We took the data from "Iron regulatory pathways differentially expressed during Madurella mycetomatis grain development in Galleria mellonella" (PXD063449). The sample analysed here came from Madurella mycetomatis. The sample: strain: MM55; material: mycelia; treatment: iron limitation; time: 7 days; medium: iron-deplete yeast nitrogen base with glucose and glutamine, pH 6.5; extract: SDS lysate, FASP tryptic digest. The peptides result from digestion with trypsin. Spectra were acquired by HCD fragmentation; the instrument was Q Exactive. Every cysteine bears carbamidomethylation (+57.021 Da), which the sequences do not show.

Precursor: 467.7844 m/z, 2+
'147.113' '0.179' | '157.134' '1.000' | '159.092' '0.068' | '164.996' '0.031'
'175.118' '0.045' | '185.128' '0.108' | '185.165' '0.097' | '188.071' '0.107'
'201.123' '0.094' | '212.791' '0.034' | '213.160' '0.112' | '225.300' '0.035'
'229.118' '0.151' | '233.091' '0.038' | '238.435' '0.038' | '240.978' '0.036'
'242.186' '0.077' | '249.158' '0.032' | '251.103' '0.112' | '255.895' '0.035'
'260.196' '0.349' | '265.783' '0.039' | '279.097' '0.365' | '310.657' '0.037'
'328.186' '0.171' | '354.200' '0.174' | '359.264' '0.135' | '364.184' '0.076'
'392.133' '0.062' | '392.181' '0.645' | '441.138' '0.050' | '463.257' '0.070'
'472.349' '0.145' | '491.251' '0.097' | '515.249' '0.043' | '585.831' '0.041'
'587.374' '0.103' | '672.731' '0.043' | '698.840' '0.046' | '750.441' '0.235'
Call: AIYDIVLK [near certain]
Mods: none
Theoretical neutral mass: 933.5535 Da
Precursor mass error: +0.8 ppm
Matched intensity: 78%
Bonds covered: 6 of 7
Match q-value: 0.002
Species: Madurella mycetomatis
Precursor neutral mass: 933.554 Da
Residues whose order the peaks leave open: A1-I2
Fragment annotation: 147.113 y1; 157.134 a2; 185.128 b2; 185.165 int. IV-CO; 201.123 int. DI-CO; 213.160 int. IV; 229.118 int. DI; 242.186 y2-H2O; 251.103 int. YD-CO; 260.196 y2; 279.097 int. YD; 328.186 int. DIV; 359.264 y3; 392.181 int. IYD; 472.349 y4; 491.251 int. YDIV; 587.374 y5; 750.441 y6